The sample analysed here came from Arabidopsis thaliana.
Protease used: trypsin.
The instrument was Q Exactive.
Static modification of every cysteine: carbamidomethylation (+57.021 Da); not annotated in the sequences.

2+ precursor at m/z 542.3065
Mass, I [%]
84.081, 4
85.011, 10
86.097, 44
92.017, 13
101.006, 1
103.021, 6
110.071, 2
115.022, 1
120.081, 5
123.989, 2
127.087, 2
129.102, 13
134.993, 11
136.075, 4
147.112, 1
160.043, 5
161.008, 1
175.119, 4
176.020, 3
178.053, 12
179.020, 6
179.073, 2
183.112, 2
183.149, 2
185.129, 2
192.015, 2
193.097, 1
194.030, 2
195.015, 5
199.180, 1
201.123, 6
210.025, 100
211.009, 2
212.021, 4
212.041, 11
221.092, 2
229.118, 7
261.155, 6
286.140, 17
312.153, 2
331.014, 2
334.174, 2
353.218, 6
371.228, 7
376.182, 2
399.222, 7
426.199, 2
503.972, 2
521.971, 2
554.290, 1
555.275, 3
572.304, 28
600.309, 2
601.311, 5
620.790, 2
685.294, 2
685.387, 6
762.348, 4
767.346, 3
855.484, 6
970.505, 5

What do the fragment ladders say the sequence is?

For precursor m/z 542.3065 and charge 2+: neutral mass 1082.598 Da.

y ladder as read from the C-terminus, with water plus a proton (19.018) as the base:
y1 147.112: +128.094 = K
y2 261.155: +114.043 = N
y3 376.182: +115.027 = D
y5 572.304: +196.122 = a gap that could be P + V
y6 685.387: +113.083 = L/I
y8 855.484: +170.097 = a gap that could be A + V, or G + L/I
From the final y ion to the full peptide (MH+): 228.12 = a gap that could be D + L/I, or E + V

Series: b; read from: N-terminus; start: a proton (1.007):
b2 229.118: +228.111 = a gap that could be D + L/I, or E + V, or M + P
b3 286.140: +57.022 = G
b4 399.222: +113.082 = L/I

Partial sequence: {228.111}GLL{196.122}DNK. L stands for leucine or isoleucine, which have the same mass.

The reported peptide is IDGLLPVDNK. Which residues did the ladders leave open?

ID weighs 228.111, for the gap of 228.111.
PV weighs 196.121, for the gap of 196.122.
The whole peptide comes to 1082.597 Da, against 1082.598 measured.

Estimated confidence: near certain
Annotated peaks: [(147.11, "y(1)"), (261.16, "y(2)"), (376.18, "y(3)"), (572.30, "y(5)"), (685.39, "y(6)"), (855.48, "y(8)"), (229.12, "b(2)"), (286.14, "b(3)"), (399.22, "b(4)"), (129.10, "y(1)-H2O"), (554.29, "y(5)-H2O"), (555.28, "y(5)-NH3"), (201.12, "a(2)"), (371.23, "a(4)"), (312.15, "int(PVD)"), (426.20, "int(PVDN)"), (84.08, "imm(K-NH3)"), (86.10, "imm(L/I)")]